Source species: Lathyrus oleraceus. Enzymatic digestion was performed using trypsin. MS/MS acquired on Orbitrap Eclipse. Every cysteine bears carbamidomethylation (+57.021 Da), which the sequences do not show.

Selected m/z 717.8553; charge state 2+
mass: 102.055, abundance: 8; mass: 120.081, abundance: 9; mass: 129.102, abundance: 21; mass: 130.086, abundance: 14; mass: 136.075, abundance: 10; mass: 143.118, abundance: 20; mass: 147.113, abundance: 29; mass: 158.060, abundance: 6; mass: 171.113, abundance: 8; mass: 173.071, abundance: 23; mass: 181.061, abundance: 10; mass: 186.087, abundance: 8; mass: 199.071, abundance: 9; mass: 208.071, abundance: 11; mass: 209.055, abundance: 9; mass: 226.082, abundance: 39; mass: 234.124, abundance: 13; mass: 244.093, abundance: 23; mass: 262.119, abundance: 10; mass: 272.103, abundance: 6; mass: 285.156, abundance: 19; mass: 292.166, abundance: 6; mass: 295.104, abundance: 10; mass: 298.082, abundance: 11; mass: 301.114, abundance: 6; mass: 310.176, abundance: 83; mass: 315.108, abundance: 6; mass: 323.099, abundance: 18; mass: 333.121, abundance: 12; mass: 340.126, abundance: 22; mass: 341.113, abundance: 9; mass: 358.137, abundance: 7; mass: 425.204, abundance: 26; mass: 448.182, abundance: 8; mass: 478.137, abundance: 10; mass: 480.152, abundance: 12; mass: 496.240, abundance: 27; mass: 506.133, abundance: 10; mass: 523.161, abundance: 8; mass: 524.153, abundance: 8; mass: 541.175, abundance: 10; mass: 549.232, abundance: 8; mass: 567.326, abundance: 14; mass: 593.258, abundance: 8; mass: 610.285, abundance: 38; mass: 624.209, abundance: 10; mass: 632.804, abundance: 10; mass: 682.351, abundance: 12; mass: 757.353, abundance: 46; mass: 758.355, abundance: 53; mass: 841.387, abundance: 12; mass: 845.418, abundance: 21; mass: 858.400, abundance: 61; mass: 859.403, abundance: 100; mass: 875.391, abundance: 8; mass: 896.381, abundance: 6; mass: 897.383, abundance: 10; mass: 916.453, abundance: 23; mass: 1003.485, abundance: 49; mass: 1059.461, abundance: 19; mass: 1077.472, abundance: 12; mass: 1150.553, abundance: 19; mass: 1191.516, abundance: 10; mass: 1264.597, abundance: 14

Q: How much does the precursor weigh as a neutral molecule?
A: Take the m/z, subtract 1.00728, multiply what remains by 2, and you get 1433.696 Da.

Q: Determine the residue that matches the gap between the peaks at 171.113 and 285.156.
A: The residue matching the gap of 114.043 is asparagine (N), residue mass 114.043.

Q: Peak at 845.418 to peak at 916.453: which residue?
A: The two peaks differ by 71.035; this matches alanine (A), residue mass 71.037.

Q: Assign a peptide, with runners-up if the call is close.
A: AVNFSAYDTYRK 0.98

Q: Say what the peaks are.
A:
y1+ 147.113
y4+ 567.326
y5+ 682.351
y6+ 845.418
y7+ 916.453
y8+ 1003.485
y9+ 1150.553
y10+ 1264.597
y10++ 632.804
b2+ 171.113
b3+ 285.156
y1-H2O+ 129.102
y1-NH3+ 130.086
a2+ 143.118
immonium F 120.081
immonium Y 136.075

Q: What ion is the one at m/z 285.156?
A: At m/z 285.156 the ion is b3+, which denotes the first 3 residues (AVN), charge 1+.

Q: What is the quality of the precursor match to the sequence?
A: Error +1.5 ppm vs. calculated m/z 717.8542.

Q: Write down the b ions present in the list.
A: b2 and b3.

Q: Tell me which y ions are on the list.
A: y1, y4, y5, y6, y7, y8, y9 and y10.